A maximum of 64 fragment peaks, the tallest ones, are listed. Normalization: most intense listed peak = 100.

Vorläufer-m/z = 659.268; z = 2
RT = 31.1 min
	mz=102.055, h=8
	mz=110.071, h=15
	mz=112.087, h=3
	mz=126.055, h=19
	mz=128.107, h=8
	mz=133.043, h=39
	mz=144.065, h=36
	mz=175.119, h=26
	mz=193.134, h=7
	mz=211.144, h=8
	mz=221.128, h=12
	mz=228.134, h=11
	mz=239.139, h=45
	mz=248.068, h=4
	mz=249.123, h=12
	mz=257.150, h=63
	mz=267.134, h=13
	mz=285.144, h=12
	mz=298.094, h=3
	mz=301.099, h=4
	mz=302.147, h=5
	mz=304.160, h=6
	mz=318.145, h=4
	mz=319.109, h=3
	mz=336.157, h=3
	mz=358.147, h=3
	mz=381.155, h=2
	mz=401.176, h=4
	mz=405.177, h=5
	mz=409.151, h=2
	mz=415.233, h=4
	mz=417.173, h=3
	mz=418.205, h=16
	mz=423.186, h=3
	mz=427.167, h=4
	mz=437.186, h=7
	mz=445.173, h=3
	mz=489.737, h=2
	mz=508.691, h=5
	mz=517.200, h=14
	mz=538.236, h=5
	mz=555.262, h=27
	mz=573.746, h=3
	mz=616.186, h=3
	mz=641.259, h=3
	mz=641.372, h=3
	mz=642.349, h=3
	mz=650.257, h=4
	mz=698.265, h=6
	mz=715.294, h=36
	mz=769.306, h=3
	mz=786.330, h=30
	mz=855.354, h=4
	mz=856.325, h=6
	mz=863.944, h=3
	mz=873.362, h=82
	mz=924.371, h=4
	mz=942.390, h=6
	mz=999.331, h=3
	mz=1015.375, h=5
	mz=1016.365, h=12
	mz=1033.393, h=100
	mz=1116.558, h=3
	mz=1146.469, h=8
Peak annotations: 175.119 y1 +R; 304.160 y2 +E; 418.205 y3 +N; 555.262 y4 +H; 715.294 y5 +C(+57.02); 358.147 y5^2+; 786.330 y6 +A; 873.362 y7 +S; 437.186 y7^2+; 1033.393 y8 +C(+57.02); 517.200 y8^2+; 1146.469 y9 +L; 573.746 y9^2+; 285.144 b2 +(+42.01)-EL; 445.173 b3 +C(+57.02); 401.176 y3-NH3; 538.236 y4-NH3; 698.265 y5-NH3; 769.306 y6-NH3; 855.354 y7-H2O; 1015.375 y8-H2O; 1016.365 y8-NH3; 508.691 y8-NH3^2+; 267.134 b2-H2O; 427.167 b3-H2O; 144.065 a1; 257.150 a2; 650.257 parent-H2O^2+; 248.068 internal C(+57.02)S; 319.109 internal C(+57.02)SA; 102.055 Imm-E; 110.071 Imm-H; 112.087 Imm-R-NH3; 133.043 Imm-C(cam)
Putative peptide: (+42.01)-ELC(+57.02)SAC(+57.02)HNER
Probability correct: 99%
PTMs: acetylation on the N-terminus, carbamidomethylation on C3 and carbamidomethylation on C6
Molecular formula: C50H80N18O20S2
Theoretical neutral mass: 1316.5238 Da
Backbone bonds with an ion: 9 of 9
Stretches of unproven order: none

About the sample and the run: Organism: Homo sapiens. Digestion of the proteins employed trypsin. Note that fragmentation was by HCD.